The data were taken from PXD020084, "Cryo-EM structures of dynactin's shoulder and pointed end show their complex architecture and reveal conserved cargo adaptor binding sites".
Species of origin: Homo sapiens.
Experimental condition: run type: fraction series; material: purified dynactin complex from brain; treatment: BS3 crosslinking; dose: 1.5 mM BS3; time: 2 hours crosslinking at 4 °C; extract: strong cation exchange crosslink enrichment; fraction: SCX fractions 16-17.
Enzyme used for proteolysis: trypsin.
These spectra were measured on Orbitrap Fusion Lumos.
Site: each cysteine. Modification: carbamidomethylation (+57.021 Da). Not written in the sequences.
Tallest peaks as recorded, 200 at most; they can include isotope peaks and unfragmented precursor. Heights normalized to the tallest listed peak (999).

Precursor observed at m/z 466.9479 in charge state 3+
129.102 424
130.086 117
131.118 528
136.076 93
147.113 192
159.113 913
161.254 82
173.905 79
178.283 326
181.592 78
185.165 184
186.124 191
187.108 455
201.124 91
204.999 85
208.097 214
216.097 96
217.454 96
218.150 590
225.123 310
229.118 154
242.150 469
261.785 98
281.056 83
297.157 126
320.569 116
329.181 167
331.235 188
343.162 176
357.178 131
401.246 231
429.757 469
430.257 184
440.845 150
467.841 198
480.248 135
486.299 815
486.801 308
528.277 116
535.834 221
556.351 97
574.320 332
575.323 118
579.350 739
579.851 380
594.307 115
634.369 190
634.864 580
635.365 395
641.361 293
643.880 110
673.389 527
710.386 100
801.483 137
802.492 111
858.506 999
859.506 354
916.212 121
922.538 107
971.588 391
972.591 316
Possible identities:
1. LQSVLGKVNEIAK	secure
Chemical formula: C62H111N17O19; Precursor error: -1.7 ppm; Bonds covered: 10 of 12; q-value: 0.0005; Taxon: Homo sapiens; Precursor neutral mass: 1397.822 Da; Order not fixed by the main ion series: L1-Q2, N9-E10
Peak assignments:
147.11: y1 +K
218.15: y2 +A
331.24: y3 +I
574.32: y5 +NE
673.39: y6 +V
801.48: y7 +K
401.25: y7²⁺
858.51: y8 +G
429.76: y8²⁺
971.59: y9 +L
486.30: y9²⁺
535.83: y10²⁺ +V
579.35: y11²⁺ +S
242.15: b2 +LQ
329.18: b3 +S
129.10: y1-H2O
130.09: y1-NH3
201.12: y2-NH3
634.37: y12-H2O²⁺
634.86: y12-NH3²⁺
225.12: b2-NH3
922.54: b9-NH3
159.11: int. SV-CO
186.12: int. GK
187.11: int. SV
216.10: int. QS
343.16: int. VNE
357.18: int. NEI
430.26: y8²⁺ iso1
486.80: y9²⁺ iso1
575.32: y5 iso1
579.85: y11²⁺ iso1
635.37: y12-NH3²⁺ iso1
802.49: y7 iso1
859.51: y8 iso1
972.59: y9 iso1